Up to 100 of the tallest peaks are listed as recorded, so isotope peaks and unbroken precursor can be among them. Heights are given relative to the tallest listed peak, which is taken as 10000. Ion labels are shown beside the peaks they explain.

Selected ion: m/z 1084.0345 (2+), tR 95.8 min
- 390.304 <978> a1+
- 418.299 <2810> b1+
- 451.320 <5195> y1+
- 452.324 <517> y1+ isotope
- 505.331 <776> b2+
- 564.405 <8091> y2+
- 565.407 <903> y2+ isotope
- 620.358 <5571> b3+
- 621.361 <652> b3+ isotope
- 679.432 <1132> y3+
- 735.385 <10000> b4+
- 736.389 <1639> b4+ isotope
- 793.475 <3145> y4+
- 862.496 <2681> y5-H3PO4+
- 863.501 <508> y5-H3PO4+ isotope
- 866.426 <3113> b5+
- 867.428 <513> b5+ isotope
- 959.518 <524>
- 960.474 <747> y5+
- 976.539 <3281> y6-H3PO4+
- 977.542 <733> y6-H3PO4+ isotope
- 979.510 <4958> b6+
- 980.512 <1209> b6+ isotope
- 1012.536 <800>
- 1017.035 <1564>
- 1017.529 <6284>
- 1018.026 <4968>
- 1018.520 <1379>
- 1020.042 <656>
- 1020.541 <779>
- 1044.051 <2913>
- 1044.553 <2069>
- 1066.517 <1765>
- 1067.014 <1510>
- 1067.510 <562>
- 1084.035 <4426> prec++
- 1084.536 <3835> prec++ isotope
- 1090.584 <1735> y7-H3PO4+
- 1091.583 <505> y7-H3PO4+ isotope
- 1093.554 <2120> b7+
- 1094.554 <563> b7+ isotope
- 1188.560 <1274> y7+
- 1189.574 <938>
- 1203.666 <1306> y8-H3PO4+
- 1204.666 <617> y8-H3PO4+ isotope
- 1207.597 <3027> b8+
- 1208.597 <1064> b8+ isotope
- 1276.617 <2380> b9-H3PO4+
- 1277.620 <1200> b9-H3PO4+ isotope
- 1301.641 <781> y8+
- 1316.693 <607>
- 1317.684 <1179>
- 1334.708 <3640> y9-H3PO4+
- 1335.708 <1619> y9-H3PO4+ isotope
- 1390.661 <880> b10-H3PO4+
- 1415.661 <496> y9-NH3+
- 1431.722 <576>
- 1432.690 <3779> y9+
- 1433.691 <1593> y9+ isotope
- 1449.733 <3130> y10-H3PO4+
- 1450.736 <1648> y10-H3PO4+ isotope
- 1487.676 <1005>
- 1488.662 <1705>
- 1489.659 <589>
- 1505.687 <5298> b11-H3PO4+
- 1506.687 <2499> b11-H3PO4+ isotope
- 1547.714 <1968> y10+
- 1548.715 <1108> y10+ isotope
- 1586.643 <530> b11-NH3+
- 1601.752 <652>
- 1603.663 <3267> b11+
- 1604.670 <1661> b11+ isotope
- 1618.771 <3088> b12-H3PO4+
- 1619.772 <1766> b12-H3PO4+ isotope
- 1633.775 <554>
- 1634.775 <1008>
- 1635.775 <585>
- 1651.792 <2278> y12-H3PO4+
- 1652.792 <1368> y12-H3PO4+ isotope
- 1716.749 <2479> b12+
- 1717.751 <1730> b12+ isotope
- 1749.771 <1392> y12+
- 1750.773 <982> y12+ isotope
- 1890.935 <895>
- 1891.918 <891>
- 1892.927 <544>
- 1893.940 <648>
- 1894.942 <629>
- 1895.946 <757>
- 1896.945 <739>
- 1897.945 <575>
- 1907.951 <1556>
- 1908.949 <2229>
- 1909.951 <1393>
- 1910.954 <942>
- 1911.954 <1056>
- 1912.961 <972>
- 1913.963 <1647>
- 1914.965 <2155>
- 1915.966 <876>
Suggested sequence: [TMTpro]-ISDDMLNNS[Phospho]NDIK[TMTpro]
P(correct): 0.99
Modified residues: a TMTpro tag on the N-terminus, phosphorylation on S9 and a TMTpro tag on K13; Elemental formula: C75[13C]14H150N19[15N]4O34PS; Calculated monoisotopic mass: 2166.0525 Da; Share of listed intensity explained: 71%; Organism: Plasmodium falciparum; Residues whose order the peaks leave open: none

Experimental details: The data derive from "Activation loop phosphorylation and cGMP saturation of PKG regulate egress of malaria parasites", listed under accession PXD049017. This sample is of Plasmodium falciparum 3D7 origin. The proteins had been digested by trypsin. These are CID spectra acquired on Orbitrap Eclipse.